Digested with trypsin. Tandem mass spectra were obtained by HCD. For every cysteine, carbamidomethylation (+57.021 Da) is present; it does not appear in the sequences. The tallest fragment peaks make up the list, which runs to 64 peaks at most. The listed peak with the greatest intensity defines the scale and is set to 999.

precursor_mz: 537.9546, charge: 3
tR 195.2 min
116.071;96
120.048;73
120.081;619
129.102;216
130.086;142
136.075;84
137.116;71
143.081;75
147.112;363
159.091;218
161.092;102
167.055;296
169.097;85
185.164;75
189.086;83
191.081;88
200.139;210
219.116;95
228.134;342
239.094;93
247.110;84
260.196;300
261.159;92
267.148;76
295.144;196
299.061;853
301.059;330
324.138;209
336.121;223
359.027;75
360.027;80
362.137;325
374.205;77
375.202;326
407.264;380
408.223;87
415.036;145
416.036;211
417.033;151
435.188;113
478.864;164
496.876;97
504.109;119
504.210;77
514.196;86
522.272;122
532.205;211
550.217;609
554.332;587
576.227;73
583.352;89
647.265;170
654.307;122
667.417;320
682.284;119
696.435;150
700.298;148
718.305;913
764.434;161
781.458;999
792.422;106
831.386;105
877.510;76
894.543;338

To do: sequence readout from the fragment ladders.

Charge 3+ and m/z 537.9546 put the neutral mass of the precursor at 1610.842 Da.

y series from the C-terminal end, starting value H2O + H+ (19.018):
y1 147.112: +128.094 = K
y2 260.196: +113.084 = L/I
y3 407.264: +147.068 = F
y4 554.332: +147.068 = F
y5 667.417: +113.085 = L/I
y6 781.458: +114.041 = N
y7 894.543: +113.085 = L/I
Subtracting the last y ion from MH+: 717.31 = residues left unassigned

b series from the N-terminal end, starting value H+ (1.007):
b2 189.086: +188.079 = a gap that may be G + M, or S + T (this step gives no order)
b3 336.121: +147.035 = M(+15.99)
b4 435.188: +99.067 = V
b5 550.217: +115.029 = D
b6 647.265: +97.048 = P
b7 718.305: +71.040 = A
b8 831.386: +113.081 = L/I

The steps fix {188.079}M(+15.99)VDPALNLFFLK, where a mass stands for residues that they leave open. Read L as L or I.

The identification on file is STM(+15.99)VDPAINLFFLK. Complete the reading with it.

The gap of 188.079 is ST, calculated 188.080.
The whole peptide comes to 1610.838 Da, against 1610.842 measured.

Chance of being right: 99%
Assignments:
147.112 y1
260.196 y2
407.264 y3
554.332 y4
667.417 y5
781.458 y6
894.543 y7
189.086 b2
336.121 b3
435.188 b4
550.217 b5
647.265 b6
718.305 b7
831.386 b8
129.102 y1-H2O
130.086 y1-NH3
764.434 y6-NH3
877.510 y7-NH3
532.205 b5-H2O
654.307 b7-CH4SO
700.298 b7-H2O
161.092 a2
169.097 int(PA)
200.139 int(IN-CO)
219.116 int(M(+15.99)V-CO)
228.134 int(IN)
247.110 int(M(+15.99)V)
261.159 int(LF)
267.148 int(FF-CO)
295.144 int(FF)
362.137 int(M(+15.99)VD)
375.202 int(NLF)
522.272 int(NLFF)
120.081 imm(F)